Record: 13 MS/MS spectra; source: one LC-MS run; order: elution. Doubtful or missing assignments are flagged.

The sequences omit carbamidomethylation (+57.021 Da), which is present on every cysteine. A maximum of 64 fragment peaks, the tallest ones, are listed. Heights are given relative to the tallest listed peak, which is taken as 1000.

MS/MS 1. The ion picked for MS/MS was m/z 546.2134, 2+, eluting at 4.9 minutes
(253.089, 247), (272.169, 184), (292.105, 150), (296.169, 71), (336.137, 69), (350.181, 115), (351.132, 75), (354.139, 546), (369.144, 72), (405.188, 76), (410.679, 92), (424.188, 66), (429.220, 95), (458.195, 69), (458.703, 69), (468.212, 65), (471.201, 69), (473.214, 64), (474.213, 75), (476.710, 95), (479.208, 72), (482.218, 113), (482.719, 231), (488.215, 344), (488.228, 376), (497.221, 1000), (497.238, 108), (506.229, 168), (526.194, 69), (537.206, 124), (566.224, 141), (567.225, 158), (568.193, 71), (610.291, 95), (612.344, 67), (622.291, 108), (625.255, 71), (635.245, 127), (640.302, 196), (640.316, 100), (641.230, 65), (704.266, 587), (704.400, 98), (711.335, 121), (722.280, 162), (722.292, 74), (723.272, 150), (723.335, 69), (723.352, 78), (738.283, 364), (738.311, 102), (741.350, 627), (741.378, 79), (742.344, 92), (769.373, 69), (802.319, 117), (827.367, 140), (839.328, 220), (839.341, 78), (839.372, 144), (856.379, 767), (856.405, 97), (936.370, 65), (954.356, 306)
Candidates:
1) HDTPDSS[+79.9663]PR (probable, 85%)
2) HDTPDS[+79.9663]SPR (unlikely, 10%)
Modifications: phosphorylation on S7
Monoisotopic mass: 1090.4081 Da
Precursor error: +3.8 ppm
Matched intensity: 48%
Explained peaks, assuming the first: 253.089 b2; 272.169 y2; 354.139 b3; 497.221 precursor-98^2+; 526.194 y4; 537.206 precursor-18^2+; 566.224 b5; 635.245 b6-18; 640.302 y6-98; 641.230 y5; 722.280 b7-98; 738.283 y6; 741.350 y7-98; 839.328 y7; 856.379 y8-98; 954.356 y8

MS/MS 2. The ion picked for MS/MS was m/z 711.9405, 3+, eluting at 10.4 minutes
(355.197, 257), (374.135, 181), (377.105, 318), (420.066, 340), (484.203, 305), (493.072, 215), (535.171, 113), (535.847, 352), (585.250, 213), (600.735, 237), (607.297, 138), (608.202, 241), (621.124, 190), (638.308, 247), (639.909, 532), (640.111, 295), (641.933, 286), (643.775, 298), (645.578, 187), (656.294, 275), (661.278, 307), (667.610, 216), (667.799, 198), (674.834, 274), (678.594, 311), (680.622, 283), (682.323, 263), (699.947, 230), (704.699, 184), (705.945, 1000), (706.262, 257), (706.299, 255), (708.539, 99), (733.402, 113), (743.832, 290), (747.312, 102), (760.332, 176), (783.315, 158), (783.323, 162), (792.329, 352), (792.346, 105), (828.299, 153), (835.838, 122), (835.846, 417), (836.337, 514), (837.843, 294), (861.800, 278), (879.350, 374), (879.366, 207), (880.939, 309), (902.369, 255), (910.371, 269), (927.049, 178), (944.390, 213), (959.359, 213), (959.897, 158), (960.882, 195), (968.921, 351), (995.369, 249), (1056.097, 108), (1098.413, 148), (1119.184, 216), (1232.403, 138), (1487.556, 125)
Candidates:
1) TDCSSGDASRPSSDNADS[+79.9663]PK (possible, 50%)
2) TDCSSGDASRPSS[+79.9663]DNADSPK (unlikely, 25%)
3) TDCSSGDASRPS[+79.9663]SDNADSPK (unlikely, 10%)
Explained peaks, assuming the first: 608.202 b6; 705.945 precursor-18^3+; 706.262 precursor-17^3+; 706.299 y13^2+; 783.315 y15-18^2+; 792.329 y15^2+; 835.838 y16^2+; 879.350 y17^2+; 902.369 y9-98; 910.371 y18-98^2+; 959.359 y18^2+

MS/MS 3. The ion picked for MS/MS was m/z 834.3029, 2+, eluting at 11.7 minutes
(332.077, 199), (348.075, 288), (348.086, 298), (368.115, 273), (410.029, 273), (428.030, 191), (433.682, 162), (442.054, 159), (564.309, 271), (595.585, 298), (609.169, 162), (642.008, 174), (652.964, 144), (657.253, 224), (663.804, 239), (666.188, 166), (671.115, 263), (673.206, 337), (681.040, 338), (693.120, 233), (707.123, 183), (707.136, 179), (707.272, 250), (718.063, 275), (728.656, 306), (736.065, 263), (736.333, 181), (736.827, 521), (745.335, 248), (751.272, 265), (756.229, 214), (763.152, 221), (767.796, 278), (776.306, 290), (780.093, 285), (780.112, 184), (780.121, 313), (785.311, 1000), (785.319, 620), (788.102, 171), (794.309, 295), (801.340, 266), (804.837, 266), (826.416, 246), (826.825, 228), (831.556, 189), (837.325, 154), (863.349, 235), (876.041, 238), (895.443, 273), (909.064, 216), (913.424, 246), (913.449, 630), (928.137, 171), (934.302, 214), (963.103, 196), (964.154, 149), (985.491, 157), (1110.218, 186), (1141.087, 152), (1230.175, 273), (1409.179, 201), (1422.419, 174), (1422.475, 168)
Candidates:
1) ASVRGS[+79.9663]S[+79.9663]EEDEDAR (unlikely, 20%)
2) AS[+79.9663]VRGSS[+79.9663]EEDEDAR (unlikely, 20%)
3) AS[+79.9663]VRGS[+79.9663]SEEDEDAR (unlikely, 15%)
Explained peaks, assuming the first: 785.311 precursor-98^2+; 863.349 y7; 934.302 b8; 1422.419 b12

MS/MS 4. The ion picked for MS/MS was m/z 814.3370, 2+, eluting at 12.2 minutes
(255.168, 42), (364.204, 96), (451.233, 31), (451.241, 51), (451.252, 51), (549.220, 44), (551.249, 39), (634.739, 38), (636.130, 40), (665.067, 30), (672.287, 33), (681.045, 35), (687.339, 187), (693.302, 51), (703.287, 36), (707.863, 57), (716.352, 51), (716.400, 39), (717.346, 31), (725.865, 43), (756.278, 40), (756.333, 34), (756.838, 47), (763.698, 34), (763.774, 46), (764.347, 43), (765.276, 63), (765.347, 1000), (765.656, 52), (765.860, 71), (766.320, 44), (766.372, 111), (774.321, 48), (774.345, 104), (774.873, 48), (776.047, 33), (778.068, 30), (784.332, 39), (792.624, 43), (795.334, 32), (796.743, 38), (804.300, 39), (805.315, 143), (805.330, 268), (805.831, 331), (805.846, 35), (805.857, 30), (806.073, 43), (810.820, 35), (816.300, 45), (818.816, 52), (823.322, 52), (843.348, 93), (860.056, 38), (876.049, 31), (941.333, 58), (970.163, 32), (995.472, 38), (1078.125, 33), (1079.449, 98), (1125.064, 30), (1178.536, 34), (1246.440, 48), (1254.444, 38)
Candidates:
1) RPQS[+79.9663]PGAS[+79.9663]PSQAER (probable, 90%)
Modifications: phosphorylation on S4 and phosphorylation on S8
Monoisotopic mass: 1626.6553 Da
Precursor error: +2.6 ppm
Matched intensity: 51%
Explained peaks: 364.204 b3-18; 451.241 b4-98; 549.220 b4; 687.339 y6; 703.287 b6; 756.333 b7-18; 765.347 precursor-98^2+; 774.321 b7; 805.330 precursor-18^2+; 805.831 precursor-17^2+; 843.348 b8-98; 941.333 b8; 1079.449 y10; 1246.440 y11

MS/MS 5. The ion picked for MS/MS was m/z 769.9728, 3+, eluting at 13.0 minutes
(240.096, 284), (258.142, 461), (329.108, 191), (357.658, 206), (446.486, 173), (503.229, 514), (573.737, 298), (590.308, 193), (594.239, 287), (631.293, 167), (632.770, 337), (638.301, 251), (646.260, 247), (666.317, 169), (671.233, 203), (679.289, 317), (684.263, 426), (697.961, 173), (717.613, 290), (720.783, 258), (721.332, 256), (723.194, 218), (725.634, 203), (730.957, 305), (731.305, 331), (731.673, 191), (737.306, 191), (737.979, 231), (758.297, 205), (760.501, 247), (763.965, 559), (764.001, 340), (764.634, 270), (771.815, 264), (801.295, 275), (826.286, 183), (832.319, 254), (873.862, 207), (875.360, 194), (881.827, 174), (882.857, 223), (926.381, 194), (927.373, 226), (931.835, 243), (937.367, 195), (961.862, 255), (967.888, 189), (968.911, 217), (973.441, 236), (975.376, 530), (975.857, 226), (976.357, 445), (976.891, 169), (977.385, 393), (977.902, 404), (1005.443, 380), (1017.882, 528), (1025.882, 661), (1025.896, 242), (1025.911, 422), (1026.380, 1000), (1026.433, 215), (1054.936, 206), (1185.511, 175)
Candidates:
1) TGVTSTSDS[+79.9663]EEEGDDQEGEKK (likely, 65%)
2) TGVTSTS[+79.9663]DSEEEGDDQEGEKK (unlikely, 20%)
Explained peaks, assuming the first: 258.142 b3; 503.229 y9^2+; 590.308 y5; 731.305 y13-98^2+; 737.306 precursor-98^3+; 763.965 precursor-18^3+; 832.319 y15-98^2+; 882.857 y16-98^2+; 926.381 y17-98^2+; 931.835 y16^2+; 975.376 y17^2+; 976.891 y18-98^2+; 1005.443 y9; 1025.882 y18^2+; 1026.380 y18^2+ 13C; 1026.433 y19-98^2+; 1054.936 y20-98^2+

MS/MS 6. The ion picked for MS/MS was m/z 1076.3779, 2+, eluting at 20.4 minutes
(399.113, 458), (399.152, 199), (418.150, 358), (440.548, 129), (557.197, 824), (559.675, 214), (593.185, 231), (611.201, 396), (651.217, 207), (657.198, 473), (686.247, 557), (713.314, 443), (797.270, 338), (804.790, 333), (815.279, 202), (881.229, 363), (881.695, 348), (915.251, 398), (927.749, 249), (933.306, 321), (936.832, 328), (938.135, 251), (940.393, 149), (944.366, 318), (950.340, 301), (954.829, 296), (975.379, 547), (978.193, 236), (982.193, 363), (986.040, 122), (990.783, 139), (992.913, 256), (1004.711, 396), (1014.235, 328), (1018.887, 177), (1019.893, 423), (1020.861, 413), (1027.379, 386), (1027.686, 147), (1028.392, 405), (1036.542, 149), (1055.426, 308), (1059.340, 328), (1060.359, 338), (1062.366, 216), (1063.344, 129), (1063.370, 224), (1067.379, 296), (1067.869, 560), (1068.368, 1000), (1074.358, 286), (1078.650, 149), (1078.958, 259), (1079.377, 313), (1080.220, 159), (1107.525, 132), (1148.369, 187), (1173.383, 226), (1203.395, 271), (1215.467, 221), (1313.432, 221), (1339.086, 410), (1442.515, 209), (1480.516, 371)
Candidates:
1) QDGDEEFEEEEEES[+79.9663]ENK (probable, 90%)
Modifications: phosphorylation on S14
Monoisotopic mass: 2150.7325 Da
Precursor error: +4.1 ppm
Matched intensity: 39%
Explained peaks: 399.113 b4-17; 557.197 y4; 593.185 y9-17^2+; 657.198 b6-17; 686.247 y5; 797.270 y6-18; 815.279 y6; 933.306 b8-17; 950.340 b8; 954.829 y15^2+; 975.379 y8-98; 1027.379 precursor-98^2+; 1062.366 b9-17; 1063.370 b9-17 13C; 1067.379 precursor-18^2+; 1067.869 precursor-17^2+; 1068.368 precursor-17^2+ 13C; 1079.377 b9; 1313.432 y10-18

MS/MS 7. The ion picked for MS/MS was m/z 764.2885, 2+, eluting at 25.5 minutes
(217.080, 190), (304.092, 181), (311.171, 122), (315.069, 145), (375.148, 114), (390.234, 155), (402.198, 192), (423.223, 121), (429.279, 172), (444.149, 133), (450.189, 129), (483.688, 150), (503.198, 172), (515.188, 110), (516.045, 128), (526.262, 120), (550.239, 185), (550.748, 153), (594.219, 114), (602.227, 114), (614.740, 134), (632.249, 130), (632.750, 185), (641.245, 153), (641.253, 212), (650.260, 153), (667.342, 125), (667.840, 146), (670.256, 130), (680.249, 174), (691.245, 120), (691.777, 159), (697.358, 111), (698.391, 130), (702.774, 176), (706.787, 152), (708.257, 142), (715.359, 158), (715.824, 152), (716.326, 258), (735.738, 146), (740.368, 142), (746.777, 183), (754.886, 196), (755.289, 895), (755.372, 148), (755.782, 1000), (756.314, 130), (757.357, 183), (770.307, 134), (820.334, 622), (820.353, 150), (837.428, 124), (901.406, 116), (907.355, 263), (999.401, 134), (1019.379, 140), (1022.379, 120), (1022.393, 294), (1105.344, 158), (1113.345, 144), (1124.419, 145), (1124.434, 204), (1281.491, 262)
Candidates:
1) DMGTTDSGPY[+79.9663]FEK (probable, 95%)
Modifications: phosphorylation on Y10
Monoisotopic mass: 1526.5636 Da
Precursor error: -0.8 ppm
Matched intensity: 41%
Explained peaks: 304.092 b3; 375.148 int GTTD; 423.223 y3; 632.249 y11-18^2+; 632.750 y11-17^2+; 641.253 y11^2+; 680.249 a7; 706.787 y12^2+; 708.257 b7; 755.289 precursor-18^2+; 755.782 precursor-17^2+; 820.334 y6; 907.355 y7; 1022.393 y8; 1105.344 b10; 1281.491 y11

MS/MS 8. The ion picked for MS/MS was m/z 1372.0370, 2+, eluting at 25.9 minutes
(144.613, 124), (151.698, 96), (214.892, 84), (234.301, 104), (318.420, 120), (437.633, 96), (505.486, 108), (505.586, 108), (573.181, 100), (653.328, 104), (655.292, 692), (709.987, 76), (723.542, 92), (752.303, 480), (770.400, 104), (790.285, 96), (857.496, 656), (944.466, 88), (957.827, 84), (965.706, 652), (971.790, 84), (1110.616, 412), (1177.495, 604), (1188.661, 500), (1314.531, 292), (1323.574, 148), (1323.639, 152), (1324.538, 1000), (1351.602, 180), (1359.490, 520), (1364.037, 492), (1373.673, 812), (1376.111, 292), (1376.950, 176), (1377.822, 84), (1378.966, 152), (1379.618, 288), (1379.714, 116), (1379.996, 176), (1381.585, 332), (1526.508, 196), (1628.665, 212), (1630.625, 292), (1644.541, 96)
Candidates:
1) GLMAGGRPEGQYS[+79.9663]EDEDTDTDEYK (possible, 50%)
2) GLMAGGRPEGQY[+79.9663]SEDEDTDTDEYK (unlikely, 5%)
Explained peaks, assuming the first: 655.292 y5; 752.303 y6-18; 1359.490 y11; 1526.508 y12; 1628.665 b15

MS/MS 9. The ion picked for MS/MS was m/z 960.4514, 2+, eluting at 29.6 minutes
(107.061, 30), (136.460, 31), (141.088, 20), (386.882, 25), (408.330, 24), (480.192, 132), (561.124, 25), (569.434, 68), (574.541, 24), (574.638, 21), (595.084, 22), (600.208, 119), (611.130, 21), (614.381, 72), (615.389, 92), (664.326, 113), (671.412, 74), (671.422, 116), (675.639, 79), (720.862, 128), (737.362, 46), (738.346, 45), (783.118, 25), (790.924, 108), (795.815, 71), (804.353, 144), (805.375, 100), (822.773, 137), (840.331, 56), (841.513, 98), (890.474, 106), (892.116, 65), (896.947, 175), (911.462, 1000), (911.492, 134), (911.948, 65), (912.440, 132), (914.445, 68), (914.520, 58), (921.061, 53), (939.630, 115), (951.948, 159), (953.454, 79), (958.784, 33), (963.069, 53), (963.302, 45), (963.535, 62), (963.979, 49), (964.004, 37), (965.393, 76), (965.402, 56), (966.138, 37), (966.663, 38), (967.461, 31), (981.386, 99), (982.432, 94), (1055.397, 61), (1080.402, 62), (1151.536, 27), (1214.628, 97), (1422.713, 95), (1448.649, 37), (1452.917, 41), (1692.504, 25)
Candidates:
1) AGLAS[+79.9663]PEEEDAVGKEPLK (probable, 90%)
Modifications: phosphorylation on S5
Monoisotopic mass: 1918.8925 Da
Precursor error: -2.2 ppm
Matched intensity: 37%
Explained peaks: 480.192 b5; 614.381 y5; 671.412 y6; 720.862 y13^2+; 804.353 y14^2+; 841.513 y8; 911.462 precursor-98^2+; 951.948 precursor-17^2+; 1151.536 b12-98; 1214.628 y11; 1422.713 y13-18

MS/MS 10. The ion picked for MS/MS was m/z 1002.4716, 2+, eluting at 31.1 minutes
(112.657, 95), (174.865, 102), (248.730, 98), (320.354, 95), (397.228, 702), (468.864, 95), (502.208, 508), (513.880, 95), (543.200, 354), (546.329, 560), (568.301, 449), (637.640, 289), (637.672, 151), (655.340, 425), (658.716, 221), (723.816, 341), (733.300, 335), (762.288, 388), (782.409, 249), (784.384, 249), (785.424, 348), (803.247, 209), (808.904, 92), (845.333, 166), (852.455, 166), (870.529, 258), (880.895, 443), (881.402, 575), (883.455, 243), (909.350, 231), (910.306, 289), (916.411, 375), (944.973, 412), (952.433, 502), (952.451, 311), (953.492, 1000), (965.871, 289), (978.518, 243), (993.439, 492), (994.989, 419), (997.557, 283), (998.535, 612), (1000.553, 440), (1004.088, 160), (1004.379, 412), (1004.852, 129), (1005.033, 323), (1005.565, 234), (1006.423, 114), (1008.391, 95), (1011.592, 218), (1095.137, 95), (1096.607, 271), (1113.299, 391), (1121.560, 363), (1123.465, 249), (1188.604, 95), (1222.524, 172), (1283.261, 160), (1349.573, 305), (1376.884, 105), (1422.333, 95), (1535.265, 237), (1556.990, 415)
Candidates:
1) ATAPVQSEVLVM[+15.9949]QSEY[+79.9663]R (probable, 90%)
Modifications: oxidation on M12 and phosphorylation on Y16
Monoisotopic mass: 2002.9071 Da
Precursor error: +10.7 ppm
Matched intensity: 23%
Explained peaks: 568.301 b6; 655.340 b7; 762.288 y5; 784.384 b8; 880.895 y14^2+; 881.402 y14^2+ 13C; 883.455 b9; 916.411 y15^2+; 978.518 b10-18; 993.439 precursor-18^2+; 1008.391 y7; 1349.573 y10

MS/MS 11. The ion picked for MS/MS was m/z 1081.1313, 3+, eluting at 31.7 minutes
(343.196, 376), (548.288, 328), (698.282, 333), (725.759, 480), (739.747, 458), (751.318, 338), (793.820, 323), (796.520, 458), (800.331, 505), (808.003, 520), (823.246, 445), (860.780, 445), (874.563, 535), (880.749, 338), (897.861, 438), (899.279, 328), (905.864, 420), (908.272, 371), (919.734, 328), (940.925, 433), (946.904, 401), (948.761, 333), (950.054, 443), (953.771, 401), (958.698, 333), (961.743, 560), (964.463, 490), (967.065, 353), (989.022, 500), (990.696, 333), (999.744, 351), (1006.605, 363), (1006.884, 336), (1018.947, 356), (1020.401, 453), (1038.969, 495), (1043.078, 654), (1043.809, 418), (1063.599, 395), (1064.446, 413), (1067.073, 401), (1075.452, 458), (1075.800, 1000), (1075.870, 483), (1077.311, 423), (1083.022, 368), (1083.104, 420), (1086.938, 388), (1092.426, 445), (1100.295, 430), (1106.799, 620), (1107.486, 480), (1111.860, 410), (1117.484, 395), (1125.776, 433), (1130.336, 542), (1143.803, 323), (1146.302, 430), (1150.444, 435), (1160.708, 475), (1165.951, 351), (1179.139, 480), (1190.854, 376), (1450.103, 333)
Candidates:
1) QLTPPEGSSKSEQDQAENEGEDS[+79.9663]AVLMER (unlikely, 35%)
2) QLTPPEGS[+79.9663]SKSEQDQAENEGEDSAVLMER (unlikely, 10%)
3) QLTPPEGSS[+79.9663]KSEQDQAENEGEDSAVLMER (unlikely, 5%)
Explained peaks, assuming the first: 343.196 b3; 548.288 y4; 967.065 y26^3+; 1075.452 precursor-17^3+; 1450.103 y26^2+

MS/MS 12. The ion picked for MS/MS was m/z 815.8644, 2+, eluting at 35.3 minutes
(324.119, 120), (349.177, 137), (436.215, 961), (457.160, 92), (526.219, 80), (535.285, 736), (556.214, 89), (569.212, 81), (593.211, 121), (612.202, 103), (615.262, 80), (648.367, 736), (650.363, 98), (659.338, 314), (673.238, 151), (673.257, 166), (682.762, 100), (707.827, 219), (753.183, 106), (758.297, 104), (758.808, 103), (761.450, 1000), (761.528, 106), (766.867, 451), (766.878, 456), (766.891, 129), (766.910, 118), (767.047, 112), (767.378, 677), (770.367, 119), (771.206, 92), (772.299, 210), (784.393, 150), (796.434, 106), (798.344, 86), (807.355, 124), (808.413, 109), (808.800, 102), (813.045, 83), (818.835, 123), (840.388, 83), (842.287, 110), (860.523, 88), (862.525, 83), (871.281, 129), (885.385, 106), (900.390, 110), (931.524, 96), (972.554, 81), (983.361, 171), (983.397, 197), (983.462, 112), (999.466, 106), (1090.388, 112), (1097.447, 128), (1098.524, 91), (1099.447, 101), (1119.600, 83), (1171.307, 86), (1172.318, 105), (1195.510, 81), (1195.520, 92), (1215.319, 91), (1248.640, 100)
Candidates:
1) SES[+79.9663]EEEVLLVSSSR (likely, 80%)
2) S[+79.9663]ESEEEVLLVSSSR (unlikely, 20%)
Explained peaks, assuming the first: 436.215 y4; 535.285 y5; 648.367 y6; 673.238 b6-98; 707.827 y12^2+; 761.450 y7; 766.878 precursor-98^2+; 771.206 b6; 772.299 b7-98; 807.355 precursor-17^2+; 860.523 y8; 885.385 b8-98; 983.361 b8; 1195.510 b10

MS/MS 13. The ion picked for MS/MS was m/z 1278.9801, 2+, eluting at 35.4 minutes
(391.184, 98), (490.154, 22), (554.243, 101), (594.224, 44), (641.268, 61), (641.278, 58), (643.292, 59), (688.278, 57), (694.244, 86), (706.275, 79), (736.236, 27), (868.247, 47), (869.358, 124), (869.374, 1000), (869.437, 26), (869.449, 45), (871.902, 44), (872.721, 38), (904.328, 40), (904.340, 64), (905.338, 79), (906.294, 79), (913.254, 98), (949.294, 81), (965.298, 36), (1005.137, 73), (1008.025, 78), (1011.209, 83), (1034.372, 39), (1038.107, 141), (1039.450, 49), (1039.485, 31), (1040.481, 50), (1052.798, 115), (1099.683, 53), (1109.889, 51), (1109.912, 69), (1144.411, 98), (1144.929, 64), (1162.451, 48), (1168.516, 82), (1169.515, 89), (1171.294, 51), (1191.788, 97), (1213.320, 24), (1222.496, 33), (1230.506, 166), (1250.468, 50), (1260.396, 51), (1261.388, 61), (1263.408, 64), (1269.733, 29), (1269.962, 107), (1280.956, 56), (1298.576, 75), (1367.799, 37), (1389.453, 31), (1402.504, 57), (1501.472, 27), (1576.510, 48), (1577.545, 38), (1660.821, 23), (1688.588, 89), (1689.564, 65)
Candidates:
1) [-17.0265]-QASASYDS[+79.9663]EEEEEGLPMSYDEK (possible, 40%)
2) [-17.0265]-QASASY[+79.9663]DSEEEEEGLPMSYDEK (possible, 40%)
Explained peaks, assuming the first: 391.184 y3; 554.243 y4; 594.224 int PMSYD; 641.278 y5; 706.275 b7; 869.374 y7; 904.328 b9-98; 1039.485 y9; 1144.411 y19^2+; 1168.516 y10; 1169.515 y10 13C; 1260.396 b11; 1269.962 precursor-18^2+; 1389.453 b12; 1501.472 b13-17; 1688.588 b15

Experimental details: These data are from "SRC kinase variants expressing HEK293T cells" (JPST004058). Species sampled: Homo sapiens. Sample conditions: strain: HEK293T; material: cell lysate; extract: TiO2 phosphopeptide enrichment. Protease: trypsin.